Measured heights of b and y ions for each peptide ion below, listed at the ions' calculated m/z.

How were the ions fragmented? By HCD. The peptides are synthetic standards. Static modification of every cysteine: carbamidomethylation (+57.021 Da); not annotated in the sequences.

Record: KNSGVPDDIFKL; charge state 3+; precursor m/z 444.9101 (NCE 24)
x=132.102 y=8 y1
x=194.103 y=1 b4²⁺
x=243.145 y=4 b2
x=243.637 y=1 b5²⁺
x=260.197 y=8 y2
x=260.678 y=2 y4²⁺
x=292.164 y=2 b6²⁺
x=318.192 y=1 y5²⁺
x=330.177 y=3 b3
x=349.677 y=1 b7²⁺
x=387.199 y=19 b4
x=407.265 y=21 y3
x=424.232 y=100 y7²⁺
x=486.267 y=72 b5
x=520.349 y=6 y4
x=635.376 y=13 y5
x=698.347 y=3 b7
x=750.403 y=12 y6
x=813.374 y=12 b8
x=847.456 y=15 y7
x=926.458 y=1 b9
x=1073.526 y=1 b10

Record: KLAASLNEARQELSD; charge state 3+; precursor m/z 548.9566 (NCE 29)
x=134.045 y=46 y1
x=221.077 y=79 y2
x=242.186 y=4 b2
x=313.223 y=3 b3
x=334.161 y=3 y3
x=349.713 y=1 b7²⁺
x=384.261 y=4 b4
x=414.235 y=2 b8²⁺
x=471.293 y=7 b5
x=527.804 y=5 b10²⁺
x=584.377 y=9 b6
x=591.833 y=9 b11²⁺
x=656.354 y=100 b12²⁺
x=698.420 y=5 b7
x=712.896 y=66 b13²⁺
x=756.412 y=26 b14²⁺
x=818.400 y=5 y7
x=827.462 y=3 b8
x=898.499 y=1 b9
x=947.443 y=2 y8
x=1054.600 y=1 b10
x=1061.486 y=1 y9
x=1311.702 y=1 b12

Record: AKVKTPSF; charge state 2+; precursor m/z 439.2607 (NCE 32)
x=166.086 y=50 y1
x=200.139 y=35 b2
x=253.118 y=23 y2
x=299.208 y=17 b3
x=313.205 y=3 b6²⁺
x=350.171 y=100 y3
x=356.721 y=5 b7²⁺
x=403.742 y=22 y7²⁺
x=427.303 y=6 b4
x=451.219 y=43 y4
x=528.350 y=13 b5
x=579.314 y=29 y5
x=625.403 y=2 b6
x=678.382 y=66 y6
x=712.435 y=11 b7
x=806.477 y=5 y7

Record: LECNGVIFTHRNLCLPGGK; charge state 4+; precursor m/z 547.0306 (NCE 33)
x=147.113 y=44 y1
x=204.134 y=9 y2
x=243.134 y=35 b2
x=261.156 y=13 y3
x=358.208 y=75 y4
x=403.165 y=9 b3
x=471.293 y=6 y5
x=504.942 y=7 y13³⁺
x=507.779 y=9 y9²⁺
x=574.229 y=9 b5
x=576.309 y=34 y10²⁺
x=626.833 y=48 y11²⁺
x=631.323 y=13 y6
x=642.322 y=17 b16³⁺
x=648.329 y=19 y17³⁺
x=700.367 y=95 y12²⁺
x=756.909 y=100 y13²⁺
x=806.443 y=14 y14²⁺
x=834.954 y=37 y15²⁺
x=891.975 y=21 y16²⁺
x=1014.551 y=8 y9

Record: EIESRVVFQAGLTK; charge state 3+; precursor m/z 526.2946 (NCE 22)
x=147.113 y=7 y1
x=243.134 y=8 b2
x=248.160 y=3 y2
x=309.184 y=7 y6²⁺
x=382.719 y=34 y7²⁺
x=418.266 y=19 y4
x=432.253 y=3 y8²⁺
x=480.761 y=2 b8²⁺
x=489.303 y=44 y5
x=559.838 y=7 y10²⁺
x=603.354 y=41 y11²⁺
x=617.362 y=39 y6
x=665.362 y=3 b12²⁺
x=667.875 y=100 y12²⁺
x=724.417 y=2 y13²⁺
x=764.430 y=74 y7
x=863.499 y=6 y8

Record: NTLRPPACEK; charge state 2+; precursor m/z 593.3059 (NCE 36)
x=147.113 y=73 y1
x=216.098 y=54 b2
x=276.155 y=35 y2
x=429.219 y=20 y7²⁺
x=436.186 y=27 y3
x=485.283 y=77 b4
x=485.761 y=21 y8²⁺
x=536.284 y=25 y9²⁺
x=604.276 y=26 y5
x=701.329 y=100 y6
x=750.426 y=56 b7
x=857.430 y=51 y7
x=910.456 y=36 b8
x=970.514 y=46 y8
x=1039.499 y=30 b9